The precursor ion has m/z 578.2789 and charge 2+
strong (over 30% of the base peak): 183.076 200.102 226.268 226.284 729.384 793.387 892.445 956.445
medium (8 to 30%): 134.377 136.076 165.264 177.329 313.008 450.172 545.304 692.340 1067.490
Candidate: AQYTM[Oxidation]QLER
Estimated probability: 99%
PTMs: oxidation on M5; Chemical formula: C48H78N14O17S; Monoisotopic mass: 1154.5390 Da; Error: +3.7 ppm; Matched intensity: 51%; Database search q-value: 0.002; From protein: Elongation factor G, chloroplastic (CHLRE_02g076250v5, A0A2K3E076); Location: 746-754; Protein's organism: Chlamydomonas reinhardtii; Order not fixed by the main ion series: A1-Q2, Q6-R9
Ions assigned:
136.076: Y immonium
183.076: b2-NH3
200.102: b2
545.304: y4
692.340: y5
729.384: y6-CH4SO
793.387: y6
956.445: y7
1067.490: y8-NH3

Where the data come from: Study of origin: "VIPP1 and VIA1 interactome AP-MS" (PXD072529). The study covers Synechocystis sp. PCC 6803 and Chlamydomonas reinhardtii. The proteins had been digested by trypsin. Fragmentation technique: HCD.